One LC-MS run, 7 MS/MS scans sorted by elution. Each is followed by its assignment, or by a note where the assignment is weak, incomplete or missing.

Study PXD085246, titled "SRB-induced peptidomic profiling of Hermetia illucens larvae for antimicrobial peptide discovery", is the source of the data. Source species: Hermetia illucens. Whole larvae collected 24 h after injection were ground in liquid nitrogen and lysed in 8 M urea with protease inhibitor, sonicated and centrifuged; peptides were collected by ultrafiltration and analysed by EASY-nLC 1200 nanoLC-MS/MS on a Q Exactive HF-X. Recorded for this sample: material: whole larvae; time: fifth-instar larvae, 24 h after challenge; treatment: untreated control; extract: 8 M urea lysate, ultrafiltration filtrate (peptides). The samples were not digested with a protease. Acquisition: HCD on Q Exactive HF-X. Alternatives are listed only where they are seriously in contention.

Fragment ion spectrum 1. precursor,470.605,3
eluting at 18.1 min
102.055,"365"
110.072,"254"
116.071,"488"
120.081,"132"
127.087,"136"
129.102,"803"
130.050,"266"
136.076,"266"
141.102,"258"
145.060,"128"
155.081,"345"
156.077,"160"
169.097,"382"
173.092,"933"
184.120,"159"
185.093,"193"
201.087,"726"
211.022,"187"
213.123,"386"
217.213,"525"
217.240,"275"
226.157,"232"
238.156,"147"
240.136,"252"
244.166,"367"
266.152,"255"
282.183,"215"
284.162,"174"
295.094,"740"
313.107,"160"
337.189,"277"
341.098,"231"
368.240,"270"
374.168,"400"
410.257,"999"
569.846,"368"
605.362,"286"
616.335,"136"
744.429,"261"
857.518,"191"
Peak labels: y2 = 244.166 | y5 = 616.335 | y6 = 744.429 | y7 = 857.518 | y10 2+ = 569.846 | y11 2+ = 605.362 | b2 = 201.087 | y1-H2O = 129.102 | y2-H2O = 226.157 | a2 = 173.092 | internal APA = 240.136 | internal PAI = 282.183 | imm E = 102.055
Peptide: AEAPAIIKDEKPK, very high, 99%

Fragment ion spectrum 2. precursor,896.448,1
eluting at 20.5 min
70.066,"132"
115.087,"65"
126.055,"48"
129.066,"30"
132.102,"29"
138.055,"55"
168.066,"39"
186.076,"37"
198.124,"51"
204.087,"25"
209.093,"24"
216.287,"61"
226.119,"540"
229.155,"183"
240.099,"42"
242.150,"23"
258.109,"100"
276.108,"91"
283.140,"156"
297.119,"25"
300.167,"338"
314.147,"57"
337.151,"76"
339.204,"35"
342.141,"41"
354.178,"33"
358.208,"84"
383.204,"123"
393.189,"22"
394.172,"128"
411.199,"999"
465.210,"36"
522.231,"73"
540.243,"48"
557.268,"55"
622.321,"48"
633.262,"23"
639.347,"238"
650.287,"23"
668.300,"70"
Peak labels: y1 = 132.102 | y2 = 229.155 | y6 = 639.347 | b2 = 258.109 | b5 = 540.243 | b6 = 668.300 | y3-H2O = 339.204 | y6-NH3 = 622.321 | b4-H2O = 465.210 | b5-H2O = 522.231 | b6-H2O = 650.287 | internal PQG = 283.140 | internal QGQ = 314.147 | internal QPQ = 354.178 | internal QPQG = 411.199 | imm P = 70.066
Peptide: EQPQGQPI, high, 90%

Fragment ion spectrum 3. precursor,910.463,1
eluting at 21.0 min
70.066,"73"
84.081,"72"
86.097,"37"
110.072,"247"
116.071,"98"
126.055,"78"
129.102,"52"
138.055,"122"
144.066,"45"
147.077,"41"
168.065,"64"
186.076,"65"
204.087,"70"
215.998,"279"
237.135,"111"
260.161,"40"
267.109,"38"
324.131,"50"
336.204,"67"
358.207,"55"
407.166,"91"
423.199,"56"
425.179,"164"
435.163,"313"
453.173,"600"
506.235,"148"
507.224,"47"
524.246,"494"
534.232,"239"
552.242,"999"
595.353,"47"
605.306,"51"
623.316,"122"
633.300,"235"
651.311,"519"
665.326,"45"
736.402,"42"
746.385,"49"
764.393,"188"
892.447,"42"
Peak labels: y1 = 147.077 | y2 = 260.161 | y5 = 595.353 | b4 = 453.173 | b5 = 552.242 | b6 = 651.311 | b7 = 764.393 | b4-H2O = 435.163 | b5-H2O = 534.232 | b6-H2O = 633.300 | b7-H2O = 746.385 | a4 = 425.179 | a5 = 524.246 | a6 = 623.316 | a7 = 736.402 | parent-H2O = 892.447 | internal HV = 237.135 | internal EH = 267.109 | internal GEH = 324.131 | internal HVV = 336.204 | internal GEHV = 423.199 | imm L/I = 86.097 | imm H = 110.072
Peptide: EGEHVVLQ, high, 95%

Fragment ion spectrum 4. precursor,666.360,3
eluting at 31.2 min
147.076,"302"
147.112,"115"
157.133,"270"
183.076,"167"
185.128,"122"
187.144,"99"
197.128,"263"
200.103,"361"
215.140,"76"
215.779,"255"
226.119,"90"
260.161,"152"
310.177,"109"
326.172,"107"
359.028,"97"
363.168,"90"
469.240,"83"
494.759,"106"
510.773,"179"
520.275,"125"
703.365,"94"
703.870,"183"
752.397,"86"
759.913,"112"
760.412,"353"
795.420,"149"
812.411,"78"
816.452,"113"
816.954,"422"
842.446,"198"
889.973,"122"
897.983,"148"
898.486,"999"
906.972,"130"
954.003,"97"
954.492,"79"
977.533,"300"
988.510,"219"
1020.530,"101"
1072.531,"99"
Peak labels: y1 = 147.112 | y2 = 310.177 | y6 = 795.420 | y8 = 1020.530 | y8 2+ = 510.773 | y13 2+ = 842.446 | y14 2+ = 906.972 | b2 = 185.128 | b8 = 977.533 | y2-NH3 2+ = 147.076 | y4-H2O = 520.275 | y14-H2O 2+ = 897.983 | y15-H2O 2+ = 954.492 | b6-NH3 = 752.397 | a2 = 157.133
Peptide: ALEWIRAHPQKEEVYK, high, 90%

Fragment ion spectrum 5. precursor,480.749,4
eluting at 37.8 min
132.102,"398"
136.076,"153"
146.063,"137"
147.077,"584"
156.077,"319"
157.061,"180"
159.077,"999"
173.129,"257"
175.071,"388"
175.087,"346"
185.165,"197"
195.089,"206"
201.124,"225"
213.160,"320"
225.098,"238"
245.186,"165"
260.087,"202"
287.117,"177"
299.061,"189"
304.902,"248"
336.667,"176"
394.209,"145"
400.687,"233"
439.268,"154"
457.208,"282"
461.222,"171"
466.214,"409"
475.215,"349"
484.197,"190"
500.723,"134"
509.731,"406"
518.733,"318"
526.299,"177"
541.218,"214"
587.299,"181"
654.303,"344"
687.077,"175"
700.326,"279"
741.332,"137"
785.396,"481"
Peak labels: no assignments
Peptide: unknown

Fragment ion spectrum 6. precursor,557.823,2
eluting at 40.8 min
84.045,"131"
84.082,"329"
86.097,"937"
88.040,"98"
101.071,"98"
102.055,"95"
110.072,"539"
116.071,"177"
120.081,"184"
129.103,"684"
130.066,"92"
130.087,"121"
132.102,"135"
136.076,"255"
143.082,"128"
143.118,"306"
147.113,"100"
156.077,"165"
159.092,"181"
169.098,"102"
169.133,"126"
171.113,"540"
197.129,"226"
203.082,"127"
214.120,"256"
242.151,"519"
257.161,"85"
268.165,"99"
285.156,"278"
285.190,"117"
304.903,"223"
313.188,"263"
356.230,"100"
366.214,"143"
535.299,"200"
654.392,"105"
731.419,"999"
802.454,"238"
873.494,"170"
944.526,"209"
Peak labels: y5 = 535.299 | y7 = 731.419 | y7 2+ = 366.214 | y8 = 802.454 | y9 = 873.494 | y10 = 944.526 | b2 = 171.113 | b3 = 242.151 | b4 = 313.188 | a2 = 143.118 | a4 = 285.190 | internal AAA = 214.120 | internal APV = 268.165 | internal AAAA = 285.156 | imm F = 120.081
Peptide: VAAAAPVFAARA, high, 90%

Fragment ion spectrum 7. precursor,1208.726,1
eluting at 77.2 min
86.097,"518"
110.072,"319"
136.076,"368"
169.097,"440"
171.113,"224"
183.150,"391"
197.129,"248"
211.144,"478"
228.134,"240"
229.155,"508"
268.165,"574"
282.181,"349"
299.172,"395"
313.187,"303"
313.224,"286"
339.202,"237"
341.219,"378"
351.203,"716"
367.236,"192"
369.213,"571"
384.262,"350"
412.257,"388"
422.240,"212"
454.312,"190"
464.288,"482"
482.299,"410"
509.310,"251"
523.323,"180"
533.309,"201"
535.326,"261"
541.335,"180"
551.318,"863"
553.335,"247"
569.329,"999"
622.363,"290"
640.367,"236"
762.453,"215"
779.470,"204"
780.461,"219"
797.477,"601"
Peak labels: y2 = 229.155 | y8 = 797.477 | b2 = 171.113 | b3 = 228.134 | b4 = 341.219 | b5 = 412.257 | b6 = 509.310 | b9 = 780.461 | y2-H2O = 211.144 | y6-H2O = 569.329 | y8-H2O = 779.470 | b9-H2O = 762.453 | a4 = 313.224 | a5 = 384.262 | internal PLG = 268.165 | internal IAP = 282.181 | internal GIAP = 339.202 | internal PLGT = 369.213 | internal PLGTL = 482.299 | imm L/I = 86.097
Peptide: AVGIAPLGTLSPL, high, 95%